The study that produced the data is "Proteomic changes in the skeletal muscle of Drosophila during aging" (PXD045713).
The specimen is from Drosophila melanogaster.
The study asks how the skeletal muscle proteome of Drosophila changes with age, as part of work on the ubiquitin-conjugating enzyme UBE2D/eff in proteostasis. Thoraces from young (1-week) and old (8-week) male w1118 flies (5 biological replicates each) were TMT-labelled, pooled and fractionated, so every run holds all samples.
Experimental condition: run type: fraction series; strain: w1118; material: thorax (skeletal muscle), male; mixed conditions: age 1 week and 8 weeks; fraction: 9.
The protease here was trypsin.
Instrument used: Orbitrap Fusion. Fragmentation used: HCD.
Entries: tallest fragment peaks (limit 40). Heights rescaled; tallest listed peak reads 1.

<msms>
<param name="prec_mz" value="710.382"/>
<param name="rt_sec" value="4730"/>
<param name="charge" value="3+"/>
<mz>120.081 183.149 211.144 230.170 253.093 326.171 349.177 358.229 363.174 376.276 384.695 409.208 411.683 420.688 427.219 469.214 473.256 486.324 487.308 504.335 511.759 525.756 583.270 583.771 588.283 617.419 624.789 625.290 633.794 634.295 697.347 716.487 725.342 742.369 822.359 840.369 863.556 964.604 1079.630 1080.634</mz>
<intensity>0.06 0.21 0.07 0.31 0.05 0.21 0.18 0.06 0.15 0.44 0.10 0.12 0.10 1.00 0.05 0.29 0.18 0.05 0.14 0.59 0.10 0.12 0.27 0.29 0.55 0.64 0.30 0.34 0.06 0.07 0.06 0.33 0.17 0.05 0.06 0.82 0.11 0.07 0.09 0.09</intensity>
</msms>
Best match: [TMT6plex]-QDDHDPIDTFVIQK[TMT6plex]
ID confidence: high
Intensity explained: 94%
Source protein: Activity-regulated cytoskeleton associated protein 1 (Arc1, Q7K1U0)
Location: 137-150
Measured neutral mass: 2128.124 Da
Residues whose order the peaks leave open: none
Fragment annotation: 120.081 F immonium | 183.149 int PI-CO | 211.144 int PI | 230.170 whole tag | 253.093 int DH | 326.171 int DPI | 358.229 b1 | 363.174 b4²⁺ | 376.276 y1 | 411.683 b5-H2O²⁺ | 420.688 b5²⁺ | 427.219 int PIDT | 469.214 b6²⁺ | 473.256 b2 | 486.324 y2-H2O | 487.308 y2-NH3 | 504.335 y2 | 525.756 b7²⁺ | 583.270 b8²⁺ | 583.771 b8²⁺+i | 588.283 b3 | 617.419 y3 | 624.789 b9-H2O²⁺ | 625.290 b9-H2O²⁺+i | 633.794 b9²⁺ | 634.295 b9²⁺+i | 697.347 a4 | 716.487 y4 | 725.342 b4 | 822.359 b5-H2O | 840.369 b5 | 863.556 y5 | 964.604 y6 | 1079.630 y7 | 1080.634 y7+i